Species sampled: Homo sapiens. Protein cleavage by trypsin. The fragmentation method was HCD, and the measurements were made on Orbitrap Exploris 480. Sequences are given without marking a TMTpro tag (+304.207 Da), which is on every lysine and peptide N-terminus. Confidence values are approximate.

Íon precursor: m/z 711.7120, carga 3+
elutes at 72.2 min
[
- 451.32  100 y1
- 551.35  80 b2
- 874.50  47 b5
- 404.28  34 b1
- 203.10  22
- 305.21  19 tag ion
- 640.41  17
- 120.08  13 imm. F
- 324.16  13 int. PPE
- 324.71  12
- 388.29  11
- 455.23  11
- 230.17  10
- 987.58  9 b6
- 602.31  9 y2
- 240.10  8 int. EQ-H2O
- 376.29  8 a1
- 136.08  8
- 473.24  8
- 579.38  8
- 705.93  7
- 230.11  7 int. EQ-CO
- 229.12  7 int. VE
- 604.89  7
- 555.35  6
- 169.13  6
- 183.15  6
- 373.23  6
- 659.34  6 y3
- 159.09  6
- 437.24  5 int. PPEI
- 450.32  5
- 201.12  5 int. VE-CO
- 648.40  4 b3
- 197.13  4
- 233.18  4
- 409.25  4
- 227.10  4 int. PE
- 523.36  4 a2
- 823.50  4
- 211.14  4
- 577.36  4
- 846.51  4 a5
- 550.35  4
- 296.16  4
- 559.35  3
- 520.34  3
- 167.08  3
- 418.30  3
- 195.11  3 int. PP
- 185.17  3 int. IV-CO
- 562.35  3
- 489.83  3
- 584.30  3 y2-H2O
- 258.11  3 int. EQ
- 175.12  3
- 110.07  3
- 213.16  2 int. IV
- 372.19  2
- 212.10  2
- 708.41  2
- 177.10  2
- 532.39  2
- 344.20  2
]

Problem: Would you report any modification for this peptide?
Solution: Yes, the peptide bears trioxidation on C12.

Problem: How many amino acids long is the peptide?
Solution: The peptide has 13 residues.

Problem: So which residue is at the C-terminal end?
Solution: K, that is, lysine.

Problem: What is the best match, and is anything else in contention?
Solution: VFPPEIVEQMGC(+47.98)K, 90%